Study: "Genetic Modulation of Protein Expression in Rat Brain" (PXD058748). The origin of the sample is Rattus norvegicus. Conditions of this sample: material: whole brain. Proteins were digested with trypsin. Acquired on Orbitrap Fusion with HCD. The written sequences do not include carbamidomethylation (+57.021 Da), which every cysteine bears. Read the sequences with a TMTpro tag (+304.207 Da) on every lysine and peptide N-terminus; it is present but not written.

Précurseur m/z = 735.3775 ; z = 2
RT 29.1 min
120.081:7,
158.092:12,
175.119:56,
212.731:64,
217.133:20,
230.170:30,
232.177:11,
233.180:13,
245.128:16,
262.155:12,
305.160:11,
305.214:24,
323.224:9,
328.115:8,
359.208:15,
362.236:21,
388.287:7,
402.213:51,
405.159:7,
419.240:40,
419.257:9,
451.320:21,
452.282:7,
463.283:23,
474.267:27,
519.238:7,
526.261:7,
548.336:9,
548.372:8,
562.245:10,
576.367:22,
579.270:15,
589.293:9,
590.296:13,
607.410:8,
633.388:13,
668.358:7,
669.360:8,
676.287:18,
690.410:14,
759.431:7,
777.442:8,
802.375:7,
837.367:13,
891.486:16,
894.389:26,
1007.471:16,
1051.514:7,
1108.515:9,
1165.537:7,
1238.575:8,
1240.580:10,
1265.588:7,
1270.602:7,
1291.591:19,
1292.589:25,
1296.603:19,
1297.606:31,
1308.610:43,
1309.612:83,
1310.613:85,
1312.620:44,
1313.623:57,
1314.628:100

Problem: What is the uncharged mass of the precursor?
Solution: The calculation (m/z − 1.00728) × 2 returns 1468.740 Da.

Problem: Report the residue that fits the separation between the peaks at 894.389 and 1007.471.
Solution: Here the gap is 113.082, a match for leucine or isoleucine (L/I) with its residue mass of 113.084.

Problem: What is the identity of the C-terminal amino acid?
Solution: Arginine, symbol R.

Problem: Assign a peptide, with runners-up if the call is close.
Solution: GTLGGSNCPFR (prob. 99%)

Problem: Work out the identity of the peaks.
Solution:
120.081 immonium F
158.092 y1-NH3
175.119 y1
305.160 y2-NH3
305.214 intact tag
362.236 b1
402.213 y3-NH3
405.159 internal-CPF
419.240 y3
463.283 b2
548.372 a3
562.245 y4-NH3
576.367 b3
579.270 y4
633.388 b4
676.287 y5-NH3
690.410 b5
759.431 b6-H2O
777.442 b6
837.367 y7
891.486 b7
894.389 y8
1007.471 y9
1051.514 b8
1108.515 y10

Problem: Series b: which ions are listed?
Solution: b1, b2, b3, b4, b5, b6, b7 and b8.

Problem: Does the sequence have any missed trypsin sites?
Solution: Missed cleavages: none.